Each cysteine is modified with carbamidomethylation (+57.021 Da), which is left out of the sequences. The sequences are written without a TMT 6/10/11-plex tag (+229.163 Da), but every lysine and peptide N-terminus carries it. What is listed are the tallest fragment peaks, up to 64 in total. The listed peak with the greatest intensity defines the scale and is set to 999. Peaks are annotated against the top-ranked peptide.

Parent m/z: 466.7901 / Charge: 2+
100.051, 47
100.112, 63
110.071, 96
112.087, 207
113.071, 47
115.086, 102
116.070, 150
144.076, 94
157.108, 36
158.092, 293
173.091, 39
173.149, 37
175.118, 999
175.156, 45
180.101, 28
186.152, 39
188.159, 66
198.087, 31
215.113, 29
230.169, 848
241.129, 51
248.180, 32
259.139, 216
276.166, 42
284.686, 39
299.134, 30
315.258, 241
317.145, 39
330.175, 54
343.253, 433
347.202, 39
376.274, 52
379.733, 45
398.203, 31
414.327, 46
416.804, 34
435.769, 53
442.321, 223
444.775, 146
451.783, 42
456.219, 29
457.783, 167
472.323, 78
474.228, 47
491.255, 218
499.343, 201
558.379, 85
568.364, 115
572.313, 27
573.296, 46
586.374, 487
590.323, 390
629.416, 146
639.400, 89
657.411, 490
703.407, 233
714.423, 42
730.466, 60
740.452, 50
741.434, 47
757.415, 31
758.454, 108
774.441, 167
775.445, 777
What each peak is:
m/z 175.118: y1
m/z 230.169: tag ion
m/z 657.411: b5
m/z 586.374: b4
m/z 343.253: b1
m/z 590.323: y6
m/z 158.092: y1-NH3
m/z 315.258: a1
m/z 442.321: b2
m/z 491.255: y5
m/z 259.139: y2-NH3
m/z 112.087: immonium R-NH3
m/z 499.343: b3
m/z 457.783: prec-H2O^2+
m/z 629.416: a5
m/z 568.364: b4-H2O
m/z 758.454: b6
m/z 639.400: b5-H2O
m/z 558.379: a4
m/z 730.466: a6
m/z 330.175: y3-NH3
m/z 740.452: b6-H2O
m/z 474.228: y5-NH3
m/z 414.327: a2
m/z 573.296: y6-NH3
m/z 276.166: y2
m/z 347.202: y3
m/z 173.091: internal-AT
m/z 317.145: internal-GSAT
m/z 157.108: y1-H2O
m/z 572.313: y6-H2O
Peptide call: LVGSATR, secure
Mods: only the fixed ones | Calculated mass: 931.5654 Da | Error: +0.3 ppm | Share of listed intensity explained: 70% | Bond coverage: 6 of 6 | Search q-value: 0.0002

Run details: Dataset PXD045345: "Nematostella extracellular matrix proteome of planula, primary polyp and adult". The specimen is from Nematostella vectensis. Cleavage enzyme: trypsin. Instrument for these spectra: Q Exactive.